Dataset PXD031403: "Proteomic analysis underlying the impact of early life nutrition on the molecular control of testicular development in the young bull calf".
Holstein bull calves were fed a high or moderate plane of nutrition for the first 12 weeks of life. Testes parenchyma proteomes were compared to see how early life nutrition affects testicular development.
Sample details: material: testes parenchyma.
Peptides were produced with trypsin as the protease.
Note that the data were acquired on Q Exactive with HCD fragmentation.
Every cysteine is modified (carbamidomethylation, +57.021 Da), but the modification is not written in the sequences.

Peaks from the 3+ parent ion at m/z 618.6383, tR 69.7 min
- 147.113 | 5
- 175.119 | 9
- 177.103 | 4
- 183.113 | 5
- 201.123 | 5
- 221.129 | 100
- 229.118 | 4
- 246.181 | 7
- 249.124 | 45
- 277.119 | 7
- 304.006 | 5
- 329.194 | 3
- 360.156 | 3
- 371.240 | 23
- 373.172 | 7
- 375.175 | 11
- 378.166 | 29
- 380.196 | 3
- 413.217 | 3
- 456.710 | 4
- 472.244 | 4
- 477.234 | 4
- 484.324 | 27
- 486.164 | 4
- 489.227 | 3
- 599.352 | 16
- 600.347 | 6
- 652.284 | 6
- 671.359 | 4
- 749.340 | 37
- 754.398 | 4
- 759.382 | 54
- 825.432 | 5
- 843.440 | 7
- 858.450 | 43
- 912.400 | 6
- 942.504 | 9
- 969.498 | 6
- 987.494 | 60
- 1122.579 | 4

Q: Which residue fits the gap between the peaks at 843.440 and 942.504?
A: A gap of 99.064 fits valine (V), residue mass 99.068.

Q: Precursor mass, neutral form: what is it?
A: 1852.893 Da = 3 × (m/z − 1.00728).

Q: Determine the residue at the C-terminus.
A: That is arginine (R).

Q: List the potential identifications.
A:
  SHLYGITAVYPYCPGR (95%)

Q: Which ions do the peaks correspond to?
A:
ion	m/z
y1	175.119
y3	329.194
y4	489.227
y5	652.284
y6	749.340
y6(2+)	375.175
y7	912.400
y7(2+)	456.710
b6	671.359
b8	843.440
b9	942.504
b7-18	754.398
b8-18	825.432
b8-18(2+)	413.217

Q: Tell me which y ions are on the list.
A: y1, y3, y4, y5, y6 and y7.

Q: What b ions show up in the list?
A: b6, b8 and b9.

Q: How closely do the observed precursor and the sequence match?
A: The computed m/z is 618.6383; the error is therefore 0.0 ppm.

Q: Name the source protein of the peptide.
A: Nidogen-2 (NID2, A7E306), residues 1289 to 1304.